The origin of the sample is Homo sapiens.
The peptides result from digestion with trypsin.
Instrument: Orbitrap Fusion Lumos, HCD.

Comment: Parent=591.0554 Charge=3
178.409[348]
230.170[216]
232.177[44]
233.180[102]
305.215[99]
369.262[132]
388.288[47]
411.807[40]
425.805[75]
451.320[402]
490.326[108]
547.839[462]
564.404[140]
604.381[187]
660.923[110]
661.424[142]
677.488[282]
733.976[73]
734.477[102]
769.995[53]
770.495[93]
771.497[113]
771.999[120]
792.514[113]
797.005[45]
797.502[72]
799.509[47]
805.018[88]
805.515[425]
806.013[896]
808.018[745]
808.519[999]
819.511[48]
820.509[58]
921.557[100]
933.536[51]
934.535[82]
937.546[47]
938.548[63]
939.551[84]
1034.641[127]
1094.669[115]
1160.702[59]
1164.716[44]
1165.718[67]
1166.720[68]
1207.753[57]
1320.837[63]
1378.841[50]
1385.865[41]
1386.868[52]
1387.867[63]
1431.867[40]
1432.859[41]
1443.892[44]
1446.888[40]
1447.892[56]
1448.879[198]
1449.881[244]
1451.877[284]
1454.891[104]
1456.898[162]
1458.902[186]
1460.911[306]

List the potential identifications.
{"(+304.21)-K(+304.21)IEDLIK(+304.21)": "99%"}

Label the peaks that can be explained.
547.839 is b4 2+, 451.320 is y1, 677.488 is y3, 604.381 is b5 2+, 661.424 is b6 2+ isotope, 564.404 is y2, 369.262 is b1 2+, 1034.641 is y6, 1094.669 is b4, 792.514 is y4, 660.923 is b6 2+, 490.326 is b3 2+, 921.557 is y5, 305.215 is tag ion, 425.805 is b2 2+, 1320.837 is b6, 1207.753 is b5

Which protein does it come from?
Dynactin subunit 3 (DCTN3, O75935), residues 60 to 66.

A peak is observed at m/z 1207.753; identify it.
m/z: 1207.753 | Ion: b5 | Description: the first 5 residues (KIEDL), charge 1+